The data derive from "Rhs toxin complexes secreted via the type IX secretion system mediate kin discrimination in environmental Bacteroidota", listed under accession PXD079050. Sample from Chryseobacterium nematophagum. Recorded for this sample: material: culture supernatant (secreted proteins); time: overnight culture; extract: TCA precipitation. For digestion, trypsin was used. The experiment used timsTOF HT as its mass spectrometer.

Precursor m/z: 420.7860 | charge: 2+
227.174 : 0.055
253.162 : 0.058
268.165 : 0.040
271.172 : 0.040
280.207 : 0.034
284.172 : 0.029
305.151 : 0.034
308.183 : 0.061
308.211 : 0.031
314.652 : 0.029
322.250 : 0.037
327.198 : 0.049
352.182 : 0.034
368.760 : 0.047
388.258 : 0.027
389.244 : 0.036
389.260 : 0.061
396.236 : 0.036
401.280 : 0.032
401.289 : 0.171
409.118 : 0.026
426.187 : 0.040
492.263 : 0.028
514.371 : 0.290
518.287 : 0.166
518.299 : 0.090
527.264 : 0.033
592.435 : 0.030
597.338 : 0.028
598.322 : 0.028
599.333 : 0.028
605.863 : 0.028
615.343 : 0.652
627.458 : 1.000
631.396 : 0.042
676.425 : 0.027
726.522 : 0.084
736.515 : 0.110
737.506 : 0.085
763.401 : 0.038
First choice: NVLLLIR, probability 0.98
Calculated mass: 839.5593 Da | Precursor error: -2.2 ppm | Share of listed intensity explained: 44% | Cleavages seen: 4 of 6 | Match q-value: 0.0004 | Organism: Chryseobacterium nematophagum | Measured neutral mass: 839.557 Da
Fragment matches: 401.289 [y3], 514.371 [y4], 627.458 [y5], 726.522 [y6], 327.198 [b3], 271.172 [y2-NH3], 227.174 [internal LL]